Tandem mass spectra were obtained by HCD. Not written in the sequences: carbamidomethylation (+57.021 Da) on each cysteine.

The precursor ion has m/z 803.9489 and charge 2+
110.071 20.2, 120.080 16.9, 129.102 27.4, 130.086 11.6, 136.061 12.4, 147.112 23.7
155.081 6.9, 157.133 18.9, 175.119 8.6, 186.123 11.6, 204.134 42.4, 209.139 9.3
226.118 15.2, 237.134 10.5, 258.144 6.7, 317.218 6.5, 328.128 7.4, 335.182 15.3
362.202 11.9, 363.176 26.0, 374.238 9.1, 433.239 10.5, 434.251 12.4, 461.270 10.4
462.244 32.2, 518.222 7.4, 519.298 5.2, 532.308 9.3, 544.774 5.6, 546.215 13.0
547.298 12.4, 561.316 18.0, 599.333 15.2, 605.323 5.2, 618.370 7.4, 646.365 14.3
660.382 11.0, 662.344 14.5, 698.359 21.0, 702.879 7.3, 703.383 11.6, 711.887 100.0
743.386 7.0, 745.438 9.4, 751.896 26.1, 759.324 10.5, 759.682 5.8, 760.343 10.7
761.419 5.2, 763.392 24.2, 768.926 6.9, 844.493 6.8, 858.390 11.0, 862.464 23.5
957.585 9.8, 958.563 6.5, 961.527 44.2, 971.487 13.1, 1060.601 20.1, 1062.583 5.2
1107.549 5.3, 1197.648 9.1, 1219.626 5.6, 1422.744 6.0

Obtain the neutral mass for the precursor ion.
Evaluating 2 × (m/z − 1.00728) gives 1605.883 Da.

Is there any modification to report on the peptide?
The answer is no.

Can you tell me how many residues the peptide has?
It contains 18 residues.

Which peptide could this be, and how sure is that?
ALPGAHVVVTGGSSGIGK
Confidence: confident, 99%

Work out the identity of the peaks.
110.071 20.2 immonium H, 120.080 16.9 ?, 129.102 27.4 y1-H2O, 130.086 11.6 y1-NH3, 136.061 12.4 ?, 147.112 23.7 y1
155.081 6.9 internal PG, 157.133 18.9 a2, 175.119 8.6 ?, 186.123 11.6 y2-H2O, 204.134 42.4 y2, 209.139 9.3 internal HV-CO
226.118 15.2 internal PGA, 237.134 10.5 internal HV, 258.144 6.7 internal VTG, 317.218 6.5 y3, 328.128 7.4 ?, 335.182 15.3 ?
362.202 11.9 ?, 363.176 26.0 internal PGAH, 374.238 9.1 y4, 433.239 10.5 ?, 434.251 12.4 ?, 461.270 10.4 y5
462.244 32.2 internal PGAHV, 518.222 7.4 ?, 519.298 5.2 ?, 532.308 9.3 ?, 544.774 5.6 ?, 546.215 13.0 ?
547.298 12.4 b6, 561.316 18.0 internal PGAHVV, 599.333 15.2 y13²⁺, 605.323 5.2 y7, 618.370 7.4 a7, 646.365 14.3 b7
660.382 11.0 ?, 662.344 14.5 y8, 698.359 21.0 ?, 702.879 7.3 y16-H2O²⁺, 703.383 11.6 y16-H2O²⁺ iso1, 711.887 100.0 y16²⁺
743.386 7.0 ?, 745.438 9.4 b8, 751.896 26.1 ?, 759.324 10.5 ?, 759.682 5.8 ?, 760.343 10.7 ?
761.419 5.2 ?, 763.392 24.2 y9, 768.926 6.9 ?, 844.493 6.8 b9, 858.390 11.0 ?, 862.464 23.5 y10
957.585 9.8 ?, 958.563 6.5 ?, 961.527 44.2 y11, 971.487 13.1 ?, 1060.601 20.1 y12, 1062.583 5.2 ?
1107.549 5.3 ?, 1197.648 9.1 y13, 1219.626 5.6 ?, 1422.744 6.0 ?

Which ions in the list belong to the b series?
b6, b7, b8 and b9.

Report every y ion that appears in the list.
y1, y2, y3, y4, y5, y7, y8, y9, y10, y11, y12, y13 and y16.

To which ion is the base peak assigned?
What appears at m/z 711.887 is y16²⁺, namely the last 16 residues (PGAHVVVTGGSSGIGK), charge 2+.

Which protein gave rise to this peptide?
3-ketodihydrosphingosine reductase (KDSR, Q06136), residues 29 to 46.